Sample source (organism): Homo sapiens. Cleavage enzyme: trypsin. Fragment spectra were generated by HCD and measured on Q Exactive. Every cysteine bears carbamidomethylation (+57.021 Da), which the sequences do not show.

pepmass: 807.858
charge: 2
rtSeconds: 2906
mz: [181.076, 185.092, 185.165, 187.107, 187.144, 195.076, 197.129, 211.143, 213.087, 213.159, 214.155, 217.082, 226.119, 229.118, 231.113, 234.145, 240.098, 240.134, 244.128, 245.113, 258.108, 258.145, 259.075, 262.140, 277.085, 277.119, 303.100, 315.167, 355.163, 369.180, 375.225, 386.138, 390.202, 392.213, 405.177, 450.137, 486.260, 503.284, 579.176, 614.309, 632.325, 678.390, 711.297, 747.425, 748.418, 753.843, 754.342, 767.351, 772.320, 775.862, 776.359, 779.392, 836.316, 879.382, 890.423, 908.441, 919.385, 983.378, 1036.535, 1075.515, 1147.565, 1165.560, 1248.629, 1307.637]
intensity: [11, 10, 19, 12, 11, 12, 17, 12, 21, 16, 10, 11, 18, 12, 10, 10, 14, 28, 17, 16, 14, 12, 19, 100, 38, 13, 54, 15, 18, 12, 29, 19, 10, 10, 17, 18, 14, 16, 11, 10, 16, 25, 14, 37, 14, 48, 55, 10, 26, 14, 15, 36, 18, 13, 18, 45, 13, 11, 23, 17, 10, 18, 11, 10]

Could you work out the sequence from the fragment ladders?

The precursor appears at m/z 807.858 with charge 2+; its neutral mass is 1613.701 Da.

y series, C-terminal end first, starting from the mass of water plus a proton (19.018):
y2 262.140: +243.122 = possibly D + K, or R + S
y3 375.225: +113.085 = L/I
y4 503.284: +128.059 = Q
y5 632.325: +129.041 = E
y6 779.392: +147.067 = F
y7 908.441: +129.049 = E
y8 1036.535: +128.094 = K
y9 1165.560: +129.025 = E
Beyond the last y ion, up to the whole peptide (MH+): 449.15 = a stretch of undetermined residues

We read the b series from the N-terminus, starting from a proton (1.007):
b ion 303.100: +302.093 = a stretch of undetermined residues
b ion 450.137: +147.037 = M(+15.99)
b ion 579.176: +129.039 = E
b ion 836.316: +257.140 = possibly E + K, or R + T
b ion 983.378: +147.062 = F

So far the sequence reads [gap 302.093]M(ox)EKEFEQL[gap 243.122], with masses in place of the unread parts. L is written for L/I.

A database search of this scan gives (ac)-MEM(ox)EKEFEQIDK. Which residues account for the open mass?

Gap 302.093 -> (ac)-ME (302.094)
Gap 243.122 -> DK (243.122)
Calculated mass 1613.695 Da; observed 1613.701 Da.

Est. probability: 99%
Assignments: 262.140: y2 | 303.100: b2 | 908.441: y7 | 779.392: y6 | 375.225: y3 | 772.320: b6-CH4SO | 1036.535: y8 | 386.138: b3-CH4SO | 836.316: b6 | 1165.560: y9 | 890.423: y7-H2O | 450.137: b3 | 244.128: y2-H2O | 405.177: int M(ox)EK | 245.113: y2-NH3 | 632.325: y5 | 503.284: y4 | 486.260: y4-NH3 | 919.385: b7-CH4SO | 579.176: b4 | 983.378: b7 | 1147.565: y9-H2O | 614.309: y5-H2O | 390.202: y6^2